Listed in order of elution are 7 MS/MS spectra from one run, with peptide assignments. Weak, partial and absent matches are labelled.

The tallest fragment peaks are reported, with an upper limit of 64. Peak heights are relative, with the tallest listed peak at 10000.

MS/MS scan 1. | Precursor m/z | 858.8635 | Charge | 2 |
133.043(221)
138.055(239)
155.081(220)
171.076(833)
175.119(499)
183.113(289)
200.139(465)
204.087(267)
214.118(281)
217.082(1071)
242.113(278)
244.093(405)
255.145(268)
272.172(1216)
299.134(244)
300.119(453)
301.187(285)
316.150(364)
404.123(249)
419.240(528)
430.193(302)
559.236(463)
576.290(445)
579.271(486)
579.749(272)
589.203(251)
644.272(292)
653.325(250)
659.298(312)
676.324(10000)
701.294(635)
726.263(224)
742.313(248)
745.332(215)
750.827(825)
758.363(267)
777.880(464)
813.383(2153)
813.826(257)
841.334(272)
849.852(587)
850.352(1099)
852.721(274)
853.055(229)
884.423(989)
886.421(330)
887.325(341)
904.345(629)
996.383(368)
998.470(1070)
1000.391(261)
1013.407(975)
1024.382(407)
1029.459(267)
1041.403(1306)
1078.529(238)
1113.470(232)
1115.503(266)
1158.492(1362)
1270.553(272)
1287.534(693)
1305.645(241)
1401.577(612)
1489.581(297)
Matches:
1) TDVNEC[Carbamidomethyl]NAHPC[Carbamidomethyl]FPR (99%)
Mass error: -1.2 ppm
Backbone bonds with an ion: 12 of 13
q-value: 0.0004
Order taken from the database: T1-D2
Peak labels:
133.043  imm(C(cam))
175.119  y1
214.118  internal VN
217.082  b2
244.093  internal NE
255.145  y2-NH3
272.172  y2
316.150  b3
404.123  internal NEC[Carbamidomethyl]
419.240  y3
430.193  b4
559.236  b5
579.271  y4
579.749  y9^2+
644.272  y10^2+
659.298  y5-NH3
676.324  y5
701.294  y11^2+
742.313  y12-NH3^2+
750.827  y12^2+
813.383  y6
849.852  p-H2O^2+
850.352  p-NH3^2+
884.423  y7
887.325  b8-NH3
904.345  b8
998.470  y8
1013.407  a9
1024.382  b9-NH3
1041.403  b9
1158.492  y9
1287.534  y10
1401.577  y11

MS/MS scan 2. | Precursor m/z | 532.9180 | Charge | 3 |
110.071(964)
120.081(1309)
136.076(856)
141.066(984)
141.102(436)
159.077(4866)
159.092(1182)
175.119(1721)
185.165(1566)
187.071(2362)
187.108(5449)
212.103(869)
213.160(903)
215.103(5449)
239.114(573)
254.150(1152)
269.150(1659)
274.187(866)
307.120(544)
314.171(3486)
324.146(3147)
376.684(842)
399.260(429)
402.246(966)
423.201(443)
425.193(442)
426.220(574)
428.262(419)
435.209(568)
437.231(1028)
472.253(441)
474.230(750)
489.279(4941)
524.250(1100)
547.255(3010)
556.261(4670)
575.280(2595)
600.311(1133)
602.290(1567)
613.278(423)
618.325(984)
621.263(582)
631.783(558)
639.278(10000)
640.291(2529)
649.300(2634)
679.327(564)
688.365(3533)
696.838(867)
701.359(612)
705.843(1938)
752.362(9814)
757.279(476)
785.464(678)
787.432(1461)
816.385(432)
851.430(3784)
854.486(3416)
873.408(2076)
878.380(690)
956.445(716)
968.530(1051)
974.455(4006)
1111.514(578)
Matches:
1) N[Ammonia-loss]ALWHTGDTESQVR (35%)
2) none of these (65%)
Peak labels:
110.071  imm(H)
141.066  a2
159.092  imm(W)
175.119  y1
254.150  a3
274.187  y2
402.246  y3
425.193  internal WHT
437.231  internal LWH
472.253  y4-NH3
489.279  y4
556.261  y10-H2O^2+
600.311  y5-H2O
618.325  y5
649.300  y11-H2O^2+
701.359  y6-H2O
705.843  y12-H2O^2+
816.385  y7-H2O
873.408  y8-H2O
878.380  b8
974.455  y9-H2O
1111.514  y10-H2O

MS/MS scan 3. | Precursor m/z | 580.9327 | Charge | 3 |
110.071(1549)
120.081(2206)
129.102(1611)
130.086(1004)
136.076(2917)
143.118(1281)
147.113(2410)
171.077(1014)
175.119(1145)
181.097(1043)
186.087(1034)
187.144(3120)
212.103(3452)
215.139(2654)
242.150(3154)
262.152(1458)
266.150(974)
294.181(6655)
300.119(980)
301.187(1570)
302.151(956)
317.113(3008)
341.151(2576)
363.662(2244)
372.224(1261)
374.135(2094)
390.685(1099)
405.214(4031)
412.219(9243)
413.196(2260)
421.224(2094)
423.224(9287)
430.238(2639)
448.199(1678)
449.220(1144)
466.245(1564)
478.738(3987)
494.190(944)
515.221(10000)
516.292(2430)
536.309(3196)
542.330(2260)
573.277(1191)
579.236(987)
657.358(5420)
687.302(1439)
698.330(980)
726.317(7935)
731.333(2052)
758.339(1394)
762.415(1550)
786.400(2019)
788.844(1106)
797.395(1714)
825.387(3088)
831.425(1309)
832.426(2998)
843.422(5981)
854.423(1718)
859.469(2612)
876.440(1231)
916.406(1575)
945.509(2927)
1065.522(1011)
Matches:
1) DRDQPNVSAAC[Trioxidation]LEFK (90%)
Mass error: -1.3 ppm
Backbone bonds with an ion: 9 of 14
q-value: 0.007
Order taken from the database: D1-Q4, P5-N6, S8-A9
Peak labels:
120.081  imm(F)
129.102  y1-H2O
130.086  y1-NH3
147.113  y1
294.181  y2
363.662  b6^2+
405.214  y3-H2O
413.196  b7^2+
423.224  y3
448.199  b8-NH3^2+
515.221  b4
536.309  y4
687.302  y5
726.317  b6
758.339  y6
788.844  b14-H2O^2+
797.395  a7
825.387  b7
916.406  y8

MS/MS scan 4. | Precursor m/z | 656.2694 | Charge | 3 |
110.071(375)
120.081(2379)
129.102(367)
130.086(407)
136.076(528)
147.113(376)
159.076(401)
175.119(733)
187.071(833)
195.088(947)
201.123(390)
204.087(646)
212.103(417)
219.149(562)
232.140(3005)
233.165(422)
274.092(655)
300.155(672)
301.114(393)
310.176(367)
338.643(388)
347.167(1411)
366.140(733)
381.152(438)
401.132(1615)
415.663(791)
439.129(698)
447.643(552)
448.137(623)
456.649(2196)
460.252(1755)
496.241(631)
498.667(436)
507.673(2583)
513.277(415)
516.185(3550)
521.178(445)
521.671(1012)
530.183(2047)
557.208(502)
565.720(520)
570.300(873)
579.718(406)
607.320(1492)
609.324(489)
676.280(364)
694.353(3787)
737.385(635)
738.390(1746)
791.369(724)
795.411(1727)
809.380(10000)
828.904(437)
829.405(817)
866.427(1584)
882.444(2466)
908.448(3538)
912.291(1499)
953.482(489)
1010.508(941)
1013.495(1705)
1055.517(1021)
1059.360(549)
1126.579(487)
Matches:
1) GHGEDHC[Trioxidation]QFVDSFLDGR (85%)
2) none of these (15%)
Mass error: -2.4 ppm
Backbone bonds with an ion: 11 of 16
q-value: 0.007
Order taken from the database: G1-H2, G3-E4, D5-Q8
Peak labels:
110.071  imm(H)
120.081  imm(F)
159.076  internal GE-CO
175.119  y1
187.071  internal GE
195.088  b2
232.140  y2
347.167  y3
381.152  b4
447.643  b8-H2O^2+
448.137  b8-NH3^2+
456.649  b8^2+
460.252  y4
521.178  b9-H2O^2+
521.671  b9-NH3^2+
530.183  b9^2+
579.718  b10^2+
607.320  y5
694.353  y6
791.369  y7-H2O
809.380  y7
908.448  y8
912.291  b8
1055.517  y9
1059.360  b9

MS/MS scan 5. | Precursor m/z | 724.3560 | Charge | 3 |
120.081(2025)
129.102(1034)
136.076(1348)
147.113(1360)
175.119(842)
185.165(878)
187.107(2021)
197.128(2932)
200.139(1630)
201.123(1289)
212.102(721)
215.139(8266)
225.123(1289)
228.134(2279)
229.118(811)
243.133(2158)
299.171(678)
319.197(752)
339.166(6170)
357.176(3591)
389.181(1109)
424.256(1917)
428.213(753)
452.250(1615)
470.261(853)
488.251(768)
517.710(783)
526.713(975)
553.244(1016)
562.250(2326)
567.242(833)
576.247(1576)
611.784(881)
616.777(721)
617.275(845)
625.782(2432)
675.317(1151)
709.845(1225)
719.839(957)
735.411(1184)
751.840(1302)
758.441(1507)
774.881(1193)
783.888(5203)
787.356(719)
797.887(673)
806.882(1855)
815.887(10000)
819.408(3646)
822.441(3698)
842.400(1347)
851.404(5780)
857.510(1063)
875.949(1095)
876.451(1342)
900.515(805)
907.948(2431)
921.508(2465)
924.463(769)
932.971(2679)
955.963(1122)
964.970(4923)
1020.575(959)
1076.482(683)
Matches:
1) EINLAPDSSSVVVSGLM[Oxidation]VATK with a calcium ion in place of two protons (+37.947 Da); the site is not settled (90%)
Peak labels:
129.102  y1-H2O
147.113  y1
187.107  internal SV
200.139  internal IN-CO
201.123  y4-NH3^2+
215.139  a2
225.123  b2-H2O
228.134  internal IN
243.133  b2
299.171  internal NLA
319.197  y3
339.166  b3-H2O
357.176  b3
452.250  b4-H2O
470.261  b4
735.411  y7
758.441  y8-CH4SO
783.888  y16-CH4SO^2+
806.882  y16-H2O^2+
815.887  y16^2+
819.408  y17-CH4SO^2+
822.441  y8
842.400  y17-H2O^2+
851.404  y17^2+
857.510  y9-CH4SO
875.949  y18-CH4SO^2+
876.451  y18-CH4SO^2+ iso1
907.948  y18^2+
921.508  y9
932.971  y19-CH4SO^2+
955.963  y19-H2O^2+
964.970  y19^2+
1020.575  y10

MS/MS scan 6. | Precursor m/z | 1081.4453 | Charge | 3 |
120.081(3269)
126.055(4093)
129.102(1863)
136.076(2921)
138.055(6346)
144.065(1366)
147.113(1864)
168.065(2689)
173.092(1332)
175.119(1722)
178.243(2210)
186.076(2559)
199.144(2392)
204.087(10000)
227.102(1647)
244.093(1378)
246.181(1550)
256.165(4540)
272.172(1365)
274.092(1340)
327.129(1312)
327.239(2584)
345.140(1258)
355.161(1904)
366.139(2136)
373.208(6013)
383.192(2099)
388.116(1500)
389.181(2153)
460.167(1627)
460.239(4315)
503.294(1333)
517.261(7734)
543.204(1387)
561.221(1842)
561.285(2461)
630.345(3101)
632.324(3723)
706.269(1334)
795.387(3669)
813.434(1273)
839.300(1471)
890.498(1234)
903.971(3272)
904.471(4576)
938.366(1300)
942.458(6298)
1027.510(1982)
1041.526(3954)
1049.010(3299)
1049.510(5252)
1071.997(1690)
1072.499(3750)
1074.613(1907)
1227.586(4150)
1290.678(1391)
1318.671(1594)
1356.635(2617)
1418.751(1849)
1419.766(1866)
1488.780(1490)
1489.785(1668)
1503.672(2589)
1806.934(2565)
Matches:
1) DTNETYDVYC[Carbamidomethyl]FAEEM[Oxidation]EGEVFYATSPEK selected as M+2 (99%)
Backbone bonds with an ion: 15 of 26
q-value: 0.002
Order taken from the database: D1-E4, Y6-D7, Y9-E14, G17-E18, P25-E26
Peak labels:
120.081  imm(F)
129.102  y1-H2O
136.076  imm(Y)
147.113  y1
327.129  internal TNE-H2O
345.140  internal TNE
373.208  y3
460.167  b4
460.239  y4
543.204  b5-H2O
561.221  b5
561.285  y5
632.324  y6
706.269  b6-H2O
795.387  y7
839.300  b7
938.366  b8
942.458  y8
1041.526  y9
1227.586  y11
1356.635  y12
1503.672  y13

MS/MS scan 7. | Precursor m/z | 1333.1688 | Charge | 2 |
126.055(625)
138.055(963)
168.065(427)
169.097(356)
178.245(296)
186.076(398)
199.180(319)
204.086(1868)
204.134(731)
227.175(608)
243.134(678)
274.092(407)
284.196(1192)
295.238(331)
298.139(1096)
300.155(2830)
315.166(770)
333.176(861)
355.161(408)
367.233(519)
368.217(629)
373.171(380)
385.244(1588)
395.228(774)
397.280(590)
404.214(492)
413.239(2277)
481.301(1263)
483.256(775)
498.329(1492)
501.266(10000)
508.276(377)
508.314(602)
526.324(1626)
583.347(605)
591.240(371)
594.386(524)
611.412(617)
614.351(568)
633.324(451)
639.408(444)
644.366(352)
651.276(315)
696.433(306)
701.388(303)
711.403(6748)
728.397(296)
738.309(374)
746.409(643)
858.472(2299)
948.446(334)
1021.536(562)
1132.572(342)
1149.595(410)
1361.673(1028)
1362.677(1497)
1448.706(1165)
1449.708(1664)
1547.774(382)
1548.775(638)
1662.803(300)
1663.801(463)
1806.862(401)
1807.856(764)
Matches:
1) LEGLLLGYGSN[Deamidated]VSPN[Deamidated]QYFPLPAEGK (95%)
Mass error: -3.5 ppm
Backbone bonds with an ion: 20 of 24
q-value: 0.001
Order taken from the database: L1-E2, G9-S10, P14-N15, G24-K25
Peak labels:
169.097  internal PA
199.180  internal LL-CO
204.134  y2
227.175  internal LL
243.134  b2
284.196  internal GLL
298.139  internal PAE
300.155  b3
315.166  y3-H2O
333.176  y3
355.161  internal PAEG
385.244  a4
395.228  b4-H2O
397.280  internal GLLL
404.214  y4
413.239  b4
483.256  y5-H2O
498.329  a5
501.266  y5
508.276  internal PLPAE
508.314  b5-H2O
526.324  b5
611.412  a6
614.351  y6
639.408  b6
651.276  internal PN[Deamidated]QYF
696.433  b7
711.403  y7
858.472  y8
1021.536  y9
1132.572  y10-NH3
1149.595  y10
1361.673  y12
1362.677  y12 iso1
1448.706  y13
1449.708  y13 iso1
1547.774  y14
1548.775  y14 iso1
1662.803  y15
1663.801  y15 iso1
1806.862  y17
1807.856  y17 iso1

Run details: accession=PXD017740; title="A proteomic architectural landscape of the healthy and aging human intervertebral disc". The analysed material came from Homo sapiens. Spatial proteomics of human lumbar intervertebral discs from a young and an aged cadaver, sampling 11 locations (outer and inner annulus fibrosus, nucleus pulposus and transition zone) across three disc levels to build a reference proteome and describe age-related changes. The sample: material: intervertebral disc; extract: 4M guanidine hydrochloride extract, tryptic peptides; fraction: high pH reversed-phase fraction 2. Digestion protease: trypsin. The fragmentation method was HCD, and the measurements were made on Orbitrap Fusion Lumos.